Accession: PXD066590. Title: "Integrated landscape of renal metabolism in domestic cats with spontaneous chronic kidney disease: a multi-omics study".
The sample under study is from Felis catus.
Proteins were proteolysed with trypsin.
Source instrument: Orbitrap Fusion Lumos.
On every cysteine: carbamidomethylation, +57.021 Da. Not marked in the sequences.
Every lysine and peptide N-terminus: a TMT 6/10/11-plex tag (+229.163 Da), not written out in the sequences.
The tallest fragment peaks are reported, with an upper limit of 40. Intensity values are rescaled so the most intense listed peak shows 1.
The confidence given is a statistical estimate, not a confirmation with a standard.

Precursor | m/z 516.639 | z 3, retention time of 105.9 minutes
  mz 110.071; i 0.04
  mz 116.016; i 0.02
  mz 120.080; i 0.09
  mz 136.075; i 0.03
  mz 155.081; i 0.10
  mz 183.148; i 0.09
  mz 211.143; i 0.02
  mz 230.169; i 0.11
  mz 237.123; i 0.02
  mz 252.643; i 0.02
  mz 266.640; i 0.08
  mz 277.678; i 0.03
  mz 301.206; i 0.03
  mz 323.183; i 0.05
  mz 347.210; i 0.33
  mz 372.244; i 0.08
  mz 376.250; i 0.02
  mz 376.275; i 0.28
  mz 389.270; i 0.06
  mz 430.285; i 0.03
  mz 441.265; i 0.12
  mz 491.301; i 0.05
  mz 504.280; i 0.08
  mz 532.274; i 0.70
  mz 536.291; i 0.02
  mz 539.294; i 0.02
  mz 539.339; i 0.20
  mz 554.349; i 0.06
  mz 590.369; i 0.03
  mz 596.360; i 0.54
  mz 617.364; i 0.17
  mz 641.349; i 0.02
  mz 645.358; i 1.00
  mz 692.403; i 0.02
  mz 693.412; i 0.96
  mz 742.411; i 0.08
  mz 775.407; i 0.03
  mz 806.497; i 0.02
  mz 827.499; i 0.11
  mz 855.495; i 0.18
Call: AACLPLPGYK
Reliability: 99%
Mods: only the fixed ones
Matched intensity: 86%
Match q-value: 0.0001
From protein: Lymphocyte cytosolic protein 1 (LCP1, A0ABI7ZKA3)
Position in protein: 164-173
Organism: Felis catus
Fragment matches:
  mz 110.071; i 0.04; id ?
  mz 116.016; i 0.02; id ?
  mz 120.080; i 0.09; id ?
  mz 136.075; i 0.03; id Y immonium
  mz 155.081; i 0.10; id PG internal
  mz 183.148; i 0.09; id LP-CO internal
  mz 211.143; i 0.02; id LP internal
  mz 230.169; i 0.11; id cleaved tag
  mz 237.123; i 0.02; id ?
  mz 252.643; i 0.02; id ?
  mz 266.640; i 0.08; id ?
  mz 277.678; i 0.03; id ?
  mz 301.206; i 0.03; id b1
  mz 323.183; i 0.05; id ?
  mz 347.210; i 0.33; id y4++
  mz 372.244; i 0.08; id b2
  mz 376.250; i 0.02; id ?
  mz 376.275; i 0.28; id y1
  mz 389.270; i 0.06; id ?
  mz 430.285; i 0.03; id ?
  mz 441.265; i 0.12; id ?
  mz 491.301; i 0.05; id ?
  mz 504.280; i 0.08; id a3
  mz 532.274; i 0.70; id b3
  mz 536.291; i 0.02; id ?
  mz 539.294; i 0.02; id ?
  mz 539.339; i 0.20; id y2
  mz 554.349; i 0.06; id ?
  mz 590.369; i 0.03; id ?
  mz 596.360; i 0.54; id y3
  mz 617.364; i 0.17; id a4
  mz 641.349; i 0.02; id ?
  mz 645.358; i 1.00; id b4
  mz 692.403; i 0.02; id ?
  mz 693.412; i 0.96; id y4
  mz 742.411; i 0.08; id b5
  mz 775.407; i 0.03; id ?
  mz 806.497; i 0.02; id y5
  mz 827.499; i 0.11; id a6
  mz 855.495; i 0.18; id b6